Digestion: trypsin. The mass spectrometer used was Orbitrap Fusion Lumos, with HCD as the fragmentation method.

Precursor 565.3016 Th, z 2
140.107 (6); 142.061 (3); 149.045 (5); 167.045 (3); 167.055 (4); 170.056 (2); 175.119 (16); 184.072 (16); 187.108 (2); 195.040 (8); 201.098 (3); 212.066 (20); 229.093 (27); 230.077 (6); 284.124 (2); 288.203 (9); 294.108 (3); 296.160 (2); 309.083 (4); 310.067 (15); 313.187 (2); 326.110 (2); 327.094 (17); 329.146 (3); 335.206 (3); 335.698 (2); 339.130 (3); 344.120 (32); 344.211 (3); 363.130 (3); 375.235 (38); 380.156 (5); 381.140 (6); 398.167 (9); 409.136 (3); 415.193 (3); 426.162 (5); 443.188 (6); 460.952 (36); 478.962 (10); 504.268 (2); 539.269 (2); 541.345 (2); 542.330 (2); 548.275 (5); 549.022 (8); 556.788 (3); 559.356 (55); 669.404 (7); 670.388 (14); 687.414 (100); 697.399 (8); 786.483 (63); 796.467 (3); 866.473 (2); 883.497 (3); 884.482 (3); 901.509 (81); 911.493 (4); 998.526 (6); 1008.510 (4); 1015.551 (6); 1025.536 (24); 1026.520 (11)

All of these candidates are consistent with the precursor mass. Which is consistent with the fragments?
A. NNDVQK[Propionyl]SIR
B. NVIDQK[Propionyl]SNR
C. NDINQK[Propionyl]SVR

Answer A: NNDVQK[Propionyl]SIR.

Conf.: 90%
Matched peaks: {"y1": 175.119, "a2": 201.098, "b2-NH3": 212.066, "b2": 229.093, "internal ND": 230.077, "y2": 288.203, "internal QK[Propionyl]": 313.187, "b3-H2O": 326.110, "b3-NH3": 327.094, "internal NDV": 329.146, "y5-H2O(2+)": 335.206, "y5-NH3(2+)": 335.698, "b3": 344.120, "y5(2+)": 344.211, "y3": 375.235, "a4": 415.193, "b4-NH3": 426.162, "b4": 443.188, "y4-H2O": 541.345, "y4-NH3": 542.330, "prec-NH3(2+)": 556.788, "y4": 559.356, "y5-H2O": 669.404, "y5-NH3": 670.388, "y5": 687.414, "y6": 786.483, "y7-H2O": 883.497, "y7-NH3": 884.482, "y7": 901.509, "y8-NH3": 998.526, "y8": 1015.551}